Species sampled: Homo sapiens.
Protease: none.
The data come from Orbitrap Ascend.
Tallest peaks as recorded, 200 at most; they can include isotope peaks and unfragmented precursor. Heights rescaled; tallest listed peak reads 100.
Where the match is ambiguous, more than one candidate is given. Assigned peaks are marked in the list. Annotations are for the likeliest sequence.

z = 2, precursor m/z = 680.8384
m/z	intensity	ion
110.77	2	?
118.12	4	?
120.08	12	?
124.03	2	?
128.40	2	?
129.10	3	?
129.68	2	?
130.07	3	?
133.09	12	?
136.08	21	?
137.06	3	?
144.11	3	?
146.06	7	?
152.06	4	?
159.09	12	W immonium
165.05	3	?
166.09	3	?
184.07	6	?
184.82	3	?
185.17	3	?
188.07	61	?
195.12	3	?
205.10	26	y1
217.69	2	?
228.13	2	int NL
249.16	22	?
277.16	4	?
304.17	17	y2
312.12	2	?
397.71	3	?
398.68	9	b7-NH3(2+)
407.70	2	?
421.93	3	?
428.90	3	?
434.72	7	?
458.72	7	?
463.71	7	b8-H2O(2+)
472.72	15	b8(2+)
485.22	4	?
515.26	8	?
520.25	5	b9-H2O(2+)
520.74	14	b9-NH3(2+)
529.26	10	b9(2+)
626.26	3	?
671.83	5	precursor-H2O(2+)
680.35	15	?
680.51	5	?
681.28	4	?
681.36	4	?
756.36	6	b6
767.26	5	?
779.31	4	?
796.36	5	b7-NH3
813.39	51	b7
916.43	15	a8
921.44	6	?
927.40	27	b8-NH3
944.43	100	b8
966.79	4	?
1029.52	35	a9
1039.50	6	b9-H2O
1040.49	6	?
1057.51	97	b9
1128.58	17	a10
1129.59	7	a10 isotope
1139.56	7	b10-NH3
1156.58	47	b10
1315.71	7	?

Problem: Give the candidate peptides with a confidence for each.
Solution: QERDNLGMLVW
Confidence: confident

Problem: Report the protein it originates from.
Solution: REST corepressor 1 (RCOR1, Q9UKL0), residues 128 to 138.